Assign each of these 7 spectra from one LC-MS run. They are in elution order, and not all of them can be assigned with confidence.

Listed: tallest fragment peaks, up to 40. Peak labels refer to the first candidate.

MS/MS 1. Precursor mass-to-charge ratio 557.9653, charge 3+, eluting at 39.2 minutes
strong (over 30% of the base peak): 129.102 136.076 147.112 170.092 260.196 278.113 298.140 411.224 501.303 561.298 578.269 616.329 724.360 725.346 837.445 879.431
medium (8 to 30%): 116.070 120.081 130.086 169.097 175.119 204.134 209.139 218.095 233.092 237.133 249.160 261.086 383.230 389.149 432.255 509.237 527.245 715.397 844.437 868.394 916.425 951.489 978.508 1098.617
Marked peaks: 147.112 y1+ +K, 260.196 y2+ +I, 501.303 y5+ +GPS, 616.329 y6+ +N[Deamidated], 715.397 y7+ +V, 844.437 y8+ +E, 129.102 y1-H2O+, 130.086 y1-NH3+
Sequence: EKAAISVEEVN[Deamidated]GPSIK (confidence 0.65) / EKAALSVEEVN[Deamidated]GPSIK (confidence 0.25)
The sequence fits with Ile and with Leu.

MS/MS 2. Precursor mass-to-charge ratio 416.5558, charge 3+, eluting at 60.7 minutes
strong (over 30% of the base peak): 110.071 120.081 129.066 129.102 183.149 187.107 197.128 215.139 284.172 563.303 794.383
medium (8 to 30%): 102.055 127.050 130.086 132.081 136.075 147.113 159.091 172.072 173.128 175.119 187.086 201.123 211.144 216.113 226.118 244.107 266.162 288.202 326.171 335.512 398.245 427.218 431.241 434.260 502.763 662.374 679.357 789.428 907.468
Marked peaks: 147.113 y1+ +K, 284.172 y2+ +H, 431.241 y3+ +F, 679.357 y5+ +TF, 794.383 y6+ +D, 907.468 y7+ +I, 502.763 y8++ +P, 335.512 y8+++, 129.102 y1-H2O+, 130.086 y1-NH3+, 266.162 y2-H2O+, 102.055 a1+, 215.139 a2+, 326.171 int. PID, 427.218 int. PIDT, 110.071 Imm-H, 120.081 Imm-F
Sequence: EIPIDTFFHK at M+1 (confidence 0.99)
Theoretical neutral mass: 1245.6394 Da

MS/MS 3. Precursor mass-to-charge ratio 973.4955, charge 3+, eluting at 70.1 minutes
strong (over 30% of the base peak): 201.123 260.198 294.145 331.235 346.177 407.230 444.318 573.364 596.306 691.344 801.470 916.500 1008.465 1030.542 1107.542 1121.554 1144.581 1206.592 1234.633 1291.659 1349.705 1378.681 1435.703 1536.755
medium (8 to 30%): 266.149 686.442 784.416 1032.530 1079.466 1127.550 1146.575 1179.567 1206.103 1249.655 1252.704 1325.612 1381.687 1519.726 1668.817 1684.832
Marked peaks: 260.198 y2+ +LK, 331.235 y3+ +A, 444.318 y4+ +L, 573.364 y5+ +E, 686.442 y6+ +L, 801.470 y7+ +D, 916.500 y8+ +D, 1030.542 y9+ +N, 1144.581 y10+ +N, 1291.659 y11+ +F, 1378.681 y12+ +S, 1435.703 y13+ +G, 1536.755 y14+ +T, 201.123 b2+ +VT, 1121.554 b10+, 1234.633 b11+ +L, 1381.687 b12+ +F, 691.344 b12++, 1127.550 y10-NH3+, 1519.726 y14-NH3+, 346.177 b3-H2O+
Sequence: VTYSGIDKEQLFTGSFNNDDLELALK at M+1 (confidence 0.99)
Theoretical neutral mass: 2916.4393 Da

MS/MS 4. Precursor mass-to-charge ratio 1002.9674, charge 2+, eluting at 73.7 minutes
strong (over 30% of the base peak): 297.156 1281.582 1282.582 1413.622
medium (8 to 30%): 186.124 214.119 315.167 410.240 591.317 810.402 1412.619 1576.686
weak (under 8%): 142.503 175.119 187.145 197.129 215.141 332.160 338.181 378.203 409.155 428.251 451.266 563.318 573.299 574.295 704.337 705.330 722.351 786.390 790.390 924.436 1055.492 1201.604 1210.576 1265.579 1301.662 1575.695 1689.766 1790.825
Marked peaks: 175.119 y1+ +R, 338.181 y2+ +Y, 451.266 y3+ +I, 810.402 y6+ +PMM, 924.436 y7+ +N, 1055.492 y8+ +M, 1281.582 y10+ +PE, 1412.619 y11+ +M, 1575.695 y12+ +Y, 214.119 b2+ +NV, 315.167 b3+ +T, 428.251 b4+ +L, 591.317 b5+ +Y, 722.351 b6+ +M, 297.156 b3-H2O+, 410.240 b4-H2O+, 573.299 b5-H2O+, 574.295 b5-NH3+, 704.337 b6-H2O+, 705.330 b6-NH3+, 186.124 a2+, 563.318 a5+, 187.145 int. TL-CO, 197.129 int. TL-H2O, 215.141 int. TL, 378.203 int. TLY, 1282.582 y10+ isotope, 1413.622 y11+ isotope, 1576.686 y12+ isotope
Sequence: NVTLYMPEMNPMMIYR at M+2 (confidence 0.99)
Theoretical neutral mass: 2001.9185 Da

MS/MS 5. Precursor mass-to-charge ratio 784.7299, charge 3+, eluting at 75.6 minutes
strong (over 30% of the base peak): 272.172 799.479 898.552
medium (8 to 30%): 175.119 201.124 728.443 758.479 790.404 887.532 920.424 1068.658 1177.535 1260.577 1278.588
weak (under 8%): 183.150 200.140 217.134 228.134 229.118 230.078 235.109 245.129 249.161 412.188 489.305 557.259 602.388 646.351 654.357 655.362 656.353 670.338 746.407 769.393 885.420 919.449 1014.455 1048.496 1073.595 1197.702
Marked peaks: 489.305 y5+, 602.388 y6+ +I, 758.479 y8+ +GV, 887.532 y9+ +E, 1073.595 y10+ +W, 217.134 b3++ +IYR, 790.404 b6+ +DIE, 919.449 b7+ +E, 1048.496 b8+ +E, 1177.535 b9+ +E, 1278.588 b10+ +T, 200.140 y2-H2O+, 201.124 y2-NH3+, 1260.577 b10-H2O+, 249.161 a2+
Sequence: IYRDIEEEETWEGVISAIAK at M+1 (confidence 0.99)
Theoretical neutral mass: 2350.1693 Da

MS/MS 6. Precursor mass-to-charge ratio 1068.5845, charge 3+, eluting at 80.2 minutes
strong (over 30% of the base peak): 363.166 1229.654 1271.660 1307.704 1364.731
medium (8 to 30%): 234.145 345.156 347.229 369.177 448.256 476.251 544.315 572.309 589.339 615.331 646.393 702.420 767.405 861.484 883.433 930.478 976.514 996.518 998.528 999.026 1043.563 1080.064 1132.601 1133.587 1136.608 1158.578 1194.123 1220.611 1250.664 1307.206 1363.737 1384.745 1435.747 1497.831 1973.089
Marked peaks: 234.145 y2+ +SK, 347.229 y3+ +L, 646.393 y5+ +WL, 861.484 y7+ +SQ, 976.514 y8+ +D, 1132.601 y10+ +GV, 1229.654 y11+ +P, 615.331 y11++, 998.528 y18++, 1080.064 y19++ +Y, 1136.608 y20++ +I, 1194.123 y21++ +D, 1250.664 y22++ +L, 1307.206 y23++ +L, 1363.737 y24++ +L, 363.166 b3+ +FTN, 476.251 b4+ +I, 589.339 b5+ +L, 702.420 b6+ +L, 1973.089 b17+, 345.156 b3-H2O+, 572.309 b5-NH3+, 448.256 a4+, 369.177 int. PGVD, 999.026 y18++ isotope, 1307.704 y23++ isotope
Sequence: FTNILLLDIYPAREEAIPGVDSQWLLSK at M+2 (confidence 0.99)
Theoretical neutral mass: 3200.7122 Da

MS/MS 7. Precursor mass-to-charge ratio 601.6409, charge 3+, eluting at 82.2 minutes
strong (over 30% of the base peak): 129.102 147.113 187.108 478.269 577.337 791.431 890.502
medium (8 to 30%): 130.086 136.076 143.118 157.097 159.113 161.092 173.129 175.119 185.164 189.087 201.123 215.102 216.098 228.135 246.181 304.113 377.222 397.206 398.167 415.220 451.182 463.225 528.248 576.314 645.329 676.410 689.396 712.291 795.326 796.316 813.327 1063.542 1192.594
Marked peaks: 147.113 y1+ +K, 246.181 y2+ +V, 377.222 y3+ +M, 478.269 y4+ +T, 577.337 y5+ +V, 676.410 y6+ +V, 791.431 y7+ +D, 890.502 y8+ +V, 189.087 b2+ +TS, 304.113 b3+ +D, 451.182 b4+ +F, 712.291 b6+ +FN, 129.102 y1-H2O+, 130.086 y1-NH3+, 795.326 b7-H2O+, 796.316 b7-NH3+, 161.092 a2+, 173.129 int. TV-CO, 187.108 int. VD-CO, 201.123 int. TV, 215.102 int. VD, 216.098 int. NT, 415.220 int. TVVD
Sequence: TSDFFNTVVDVVTMVK at M+1 (confidence 0.99)
Theoretical neutral mass: 1800.8968 Da

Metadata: Taxonomy: Maribacter sp. MAR_2009_72. Recorded for this sample: strain: MAR_2009_72 (DSM 29384); material: cells; medium: HaHa_100V with 0.3 g/L casamino acids; treatment: galactose; dose: 2 g/L; time: harvest at OD600 0.25. Proteolytic enzyme: trypsin. MS/MS on Q Exactive HF, fragmentation by HCD.